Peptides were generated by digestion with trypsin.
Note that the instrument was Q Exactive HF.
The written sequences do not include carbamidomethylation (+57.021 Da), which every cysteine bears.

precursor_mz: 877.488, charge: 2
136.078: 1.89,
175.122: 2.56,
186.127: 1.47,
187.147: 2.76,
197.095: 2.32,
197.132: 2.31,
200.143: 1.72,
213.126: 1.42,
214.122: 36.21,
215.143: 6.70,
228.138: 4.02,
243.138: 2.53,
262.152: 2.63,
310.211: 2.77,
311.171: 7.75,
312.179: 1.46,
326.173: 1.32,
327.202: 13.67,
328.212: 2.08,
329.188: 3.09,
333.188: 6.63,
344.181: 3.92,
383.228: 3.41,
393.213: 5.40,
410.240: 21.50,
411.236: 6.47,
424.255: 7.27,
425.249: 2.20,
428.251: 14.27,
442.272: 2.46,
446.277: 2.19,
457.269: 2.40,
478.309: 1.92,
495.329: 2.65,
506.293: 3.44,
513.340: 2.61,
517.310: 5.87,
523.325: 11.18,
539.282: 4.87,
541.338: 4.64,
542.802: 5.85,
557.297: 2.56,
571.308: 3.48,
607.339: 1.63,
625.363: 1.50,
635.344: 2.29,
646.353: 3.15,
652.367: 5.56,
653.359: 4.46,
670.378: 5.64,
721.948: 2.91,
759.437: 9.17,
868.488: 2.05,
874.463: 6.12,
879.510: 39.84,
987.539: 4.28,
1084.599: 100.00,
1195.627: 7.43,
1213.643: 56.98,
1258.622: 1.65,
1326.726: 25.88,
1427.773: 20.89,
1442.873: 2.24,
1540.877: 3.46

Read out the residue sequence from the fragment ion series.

The 2+ precursor ion, m/z 877.488, has neutral mass 1752.961 Da.

y series, read from the C-terminus, beginning at water plus a proton (19.018):
y1 175.122: +156.104 = R
y2 262.152: +87.030 = S
y3 333.188: +71.036 = A
y4 446.277: +113.089 = L/I
y5 517.310: +71.033 = A
y6 646.353: +129.043 = E
y7 759.437: +113.084 = L/I
y8 874.463: +115.026 = D
y9 987.539: +113.076 = L/I
y10 1084.599: +97.060 = P
y11 1213.643: +129.044 = E
y12 1326.726: +113.083 = L/I
y13 1427.773: +101.047 = T
Gap between the last y ion and the whole peptide (MH+): 326.20 = a gap (residues unknown)

b ions: N-terminus first, starting mass one proton (1.007):
b2 214.122: +213.115 = a gap that may be G + R, or N + V (this step gives no order)
b3 327.202: +113.080 = L/I
b4 428.251: +101.049 = T
b5 541.338: +113.087 = L/I
b6 670.378: +129.040 = E

These singly charged ions give only part of the sequence: [213.115]LTLEPLDLEALASR. L is written for L/I.

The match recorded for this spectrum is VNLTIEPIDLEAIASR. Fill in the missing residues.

Gap 213.115 -> VN (213.111)
Its calculated mass is 1752.962 Da, and the precursor gives 1752.961.

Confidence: near certain
Ion assignments: 175.122 -> y(1), 186.127 -> a(2), 197.095 -> b(2)-NH3, 214.122 -> b(2), 262.152 -> y(2), 326.173 -> PID internal, 327.202 -> b(3), 333.188 -> y(3), 344.181 -> TIE internal, 410.240 -> b(4)-H2O, 428.251 -> b(4), 446.277 -> y(4), 457.269 -> LTIE internal, 513.340 -> a(5), 517.310 -> y(5), 523.325 -> b(5)-H2O, 541.338 -> b(5), 542.802 -> y(10)(2+), 646.353 -> y(6), 652.367 -> b(6)-H2O, 670.378 -> b(6), 759.437 -> y(7), 868.488 -> precursor-H2O(2+), 874.463 -> y(8), 987.539 -> y(9), 1084.599 -> y(10), 1195.627 -> y(11)-H2O, 1213.643 -> y(11), 1326.726 -> y(12), 1427.773 -> y(13)